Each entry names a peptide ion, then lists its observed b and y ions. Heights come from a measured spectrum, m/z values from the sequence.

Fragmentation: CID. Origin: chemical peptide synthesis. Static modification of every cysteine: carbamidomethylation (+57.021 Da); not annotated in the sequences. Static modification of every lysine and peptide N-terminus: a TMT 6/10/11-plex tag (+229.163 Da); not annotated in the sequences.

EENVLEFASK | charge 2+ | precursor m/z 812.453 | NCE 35
359.213 27 b1
376.276 25 y1
462.274 2 y6++
463.308 50 y2
488.255 39 b2
534.345 46 y3
602.298 76 b3
681.413 100 y4
701.367 91 b4
814.451 27 b5
923.540 90 y6
943.493 93 b6
1022.608 26 y7
1090.562 41 b7
1136.651 38 y8
1161.599 37 b8
1248.631 16 b9
1265.694 24 y9

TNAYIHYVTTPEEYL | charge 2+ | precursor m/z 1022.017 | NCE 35
424.208 2 y3
445.261 3 b2
516.298 5 b3
546.787 17 b7++
596.322 17 b8++
626.298 3 y10++
646.845 5 b9++
650.303 43 y5
679.361 35 b4
682.840 2 y11++
697.369 9 b10++
745.896 3 b11++
751.351 10 y6
764.372 4 y12++
792.445 36 b5
799.891 3 y13++
810.417 14 b12++
852.399 5 y7
856.912 3 y14++
874.938 49 b13++
929.504 31 b6
951.467 8 y8
956.470 100 b14++
1092.568 31 b7
1114.530 4 y9
1191.636 43 b8
1251.589 9 y10
1292.684 14 b9
1364.673 3 y11
1393.731 22 b10
1527.737 1 y12
1712.817 1 y14

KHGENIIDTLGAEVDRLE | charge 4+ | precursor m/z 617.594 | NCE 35
261.145 3 y2
416.214 2 y7++
417.246 4 y3
444.725 4 y8++
455.779 2 b4++
489.617 15 b9+++
501.267 1 y9++
527.312 10 b10+++
532.273 17 y4
546.319 48 b11+++
569.343 15 b6++
569.998 20 b12+++
625.885 4 b7++
631.341 18 y5
646.035 21 b14+++
665.846 1 y12++
683.398 5 b8++
684.377 12 b15+++
733.922 13 b9++
736.411 68 b16+++
760.384 10 y6
774.106 100 b17+++
781.508 2 b3
790.464 21 b10++
818.975 14 b11++
831.421 3 y7
854.493 7 b12++
888.442 13 y8
919.015 7 b13++

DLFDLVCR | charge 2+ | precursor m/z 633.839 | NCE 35
335.150 2 y2
345.197 15 b1
434.218 2 y3
458.281 7 b2
547.302 100 y4
605.350 9 b3
662.329 5 y5
720.377 97 b4
809.397 7 y6
833.461 16 b5
922.482 15 y7
932.529 21 b6
1092.560 7 b7

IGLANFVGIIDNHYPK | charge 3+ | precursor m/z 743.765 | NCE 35
343.254 3 b1
376.276 16 y1
387.229 3 y4++
400.276 2 b2
444.250 7 y5++
473.328 100 y2
513.360 5 b3
558.306 7 y7++
584.397 3 b4
636.392 30 y3
643.359 7 y9++
692.893 2 y10++
698.440 11 b5
766.427 2 y11++
773.451 5 y4
797.451 57 b13++
823.449 1 y12++
845.508 11 b6
858.967 3 y13++
878.983 48 b14++
887.494 5 y5
915.509 1 y14++
927.509 2 b15++
944.020 4 y15++
944.577 18 b7
1001.598 18 b8
1002.521 17 y6
1114.682 15 b9
1115.605 11 y7
1227.766 6 b10
1228.689 4 y8
1285.710 2 y9
1342.793 10 b11
1456.836 9 b12

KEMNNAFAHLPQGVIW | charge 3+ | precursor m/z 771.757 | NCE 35
318.181 2 y2
573.821 2 b6++
647.355 4 b7++
682.873 13 b8++
699.382 16 y6
751.403 13 b9++
799.401 2 y14++
807.945 100 b10++
812.466 3 y7
920.501 5 b12++
949.011 3 b13++
949.525 5 y8
998.546 18 b14++
1055.088 16 b15++
1293.703 1 b7
1364.740 4 b8
1614.883 1 b10

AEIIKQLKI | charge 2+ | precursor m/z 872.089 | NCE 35
301.207 5 b1
430.250 24 b2
489.360 19 y2
507.342 2 b5++
543.334 19 b3
544.384 9 y5++
571.371 8 b6++
600.926 6 y6++
602.444 12 y3
627.913 9 b7++
656.418 18 b4
657.468 17 y7++
721.989 14 y8++
730.502 17 y4
806.542 100 b8++
1013.676 19 b5
1087.760 27 y5
1141.734 19 b6
1200.844 20 y6
1254.819 21 b7
1313.928 12 y7
1442.971 7 y8

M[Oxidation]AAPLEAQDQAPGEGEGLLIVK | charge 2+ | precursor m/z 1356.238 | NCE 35
376.276 4 y1
377.206 1 b1
448.243 7 b2
475.344 31 y2
519.280 28 b3
588.428 32 y3
616.333 1 b4
670.903 1 y11++
701.512 27 y4
729.417 10 b5
814.596 6 y5
858.459 27 b6
871.618 53 y6
929.496 14 b7
1000.660 9 y7
1057.555 93 b8
1097.102 9 y19++
1172.582 81 b9
1186.724 11 y9
1243.746 17 y10
1300.641 37 b10
1340.799 100 y11
1371.678 84 b11
1411.836 57 y12
1468.730 2 b12
1525.752 4 b13
1539.894 79 y13
1654.794 53 b14
1711.816 2 b15
1782.980 12 y15
1840.859 14 b16
1854.017 38 y16
1897.880 2 b17
1983.060 12 y17

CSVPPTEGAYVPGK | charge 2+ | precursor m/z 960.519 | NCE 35
376.276 10 y1
390.201 12 b1
433.297 2 y2
477.233 29 b2
530.350 82 y3
575.819 2 y9++
576.301 56 b3
629.418 12 y4
673.354 31 b4
792.482 6 y5
863.519 3 y6
871.455 3 b6
920.540 16 y7
1000.497 10 b7
1049.583 3 y8
1057.519 2 b8
1128.556 7 b9
1150.631 4 y9
1247.683 8 y10
1291.619 14 b10
1344.736 100 y11
1390.687 45 b11
1443.804 3 y12
1530.837 3 y13